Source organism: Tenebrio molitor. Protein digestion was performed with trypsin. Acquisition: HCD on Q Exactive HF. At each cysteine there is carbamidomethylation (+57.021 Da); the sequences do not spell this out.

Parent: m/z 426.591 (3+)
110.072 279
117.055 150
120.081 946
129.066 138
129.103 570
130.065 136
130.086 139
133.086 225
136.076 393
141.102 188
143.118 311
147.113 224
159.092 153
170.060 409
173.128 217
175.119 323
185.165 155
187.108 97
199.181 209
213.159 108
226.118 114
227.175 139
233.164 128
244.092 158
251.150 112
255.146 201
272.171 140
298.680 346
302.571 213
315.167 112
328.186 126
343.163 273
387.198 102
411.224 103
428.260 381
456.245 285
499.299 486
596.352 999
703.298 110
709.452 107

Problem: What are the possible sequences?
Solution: GADVIIIPAGVPR [very high]

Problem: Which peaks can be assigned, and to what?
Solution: b2 129.07 | y1 175.12 | internal PAG 226.12 | b3 244.09 | y2-NH3 255.15 | y2 272.17 | y6²⁺ 298.68 | a4 315.17 | internal DVI 328.19 | b4 343.16 | y4 428.26 | b5 456.25 | y5 499.30 | y6 596.35

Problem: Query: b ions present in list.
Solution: b2, b3, b4 and b5.